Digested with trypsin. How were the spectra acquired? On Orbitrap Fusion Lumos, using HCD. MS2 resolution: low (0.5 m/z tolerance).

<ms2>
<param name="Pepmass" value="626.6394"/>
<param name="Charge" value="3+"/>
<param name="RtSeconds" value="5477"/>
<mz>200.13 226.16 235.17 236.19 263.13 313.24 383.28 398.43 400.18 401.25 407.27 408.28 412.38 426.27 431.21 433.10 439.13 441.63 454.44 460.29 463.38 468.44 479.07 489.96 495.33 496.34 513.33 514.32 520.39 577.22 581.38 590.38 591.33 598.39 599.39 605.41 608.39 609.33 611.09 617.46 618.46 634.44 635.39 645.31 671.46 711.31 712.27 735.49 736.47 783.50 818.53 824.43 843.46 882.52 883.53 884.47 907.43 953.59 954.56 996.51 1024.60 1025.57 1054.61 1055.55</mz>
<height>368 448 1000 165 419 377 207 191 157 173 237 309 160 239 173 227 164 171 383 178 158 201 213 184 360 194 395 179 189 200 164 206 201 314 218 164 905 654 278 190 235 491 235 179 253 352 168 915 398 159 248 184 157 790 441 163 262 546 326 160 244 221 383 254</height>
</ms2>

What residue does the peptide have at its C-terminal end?
K, that is, lysine.

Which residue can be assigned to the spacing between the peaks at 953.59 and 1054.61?
A gap of 101.02 fits threonine (T), residue mass 101.05.

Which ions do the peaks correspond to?
* 407.27 = y3+ +M[Oxidation]IK
* 520.39 = y4+ +L
* 634.44 = y5+ +N
* 735.49 = y6+ +T
* 882.52 = y7+ +F
* 953.59 = y8+ +A
* 1054.61 = y9+ +T
* 263.13 = b2+ +YV
* 711.31 = b6+
* 824.43 = b7+ +L
* 463.38 = b8++ +T
* 996.51 = b9+ +A
* 468.44 = y8-H2O++
* 907.43 = b8-H2O+
* 454.44 = b8-H2O++
* 489.96 = b9-H2O++
* 235.17 = a2+
* 635.39 = y5+ iso1
* 712.27 = b6+ iso1
* 883.53 = y7+ iso1
* 954.56 = y8+ iso1
* 1055.55 = y9+ iso1

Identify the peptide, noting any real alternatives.
YVEDM[Oxidation]GLTAFTNLM[Oxidation]IK
Confidence in the match: secure, 99%
Other candidates: n/a

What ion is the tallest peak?
The signal at m/z 235.17 is annotated a2+: the first 2 residues (YV), charge 1+, minus CO.

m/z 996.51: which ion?
The signal at m/z 996.51 is annotated b9+: the first 9 residues (YVEDMGLTA), charge 1+.

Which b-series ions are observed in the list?
b2, b6, b7, b8 and b9.

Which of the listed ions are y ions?
y3, y4, y5, y6, y7, y8 and y9.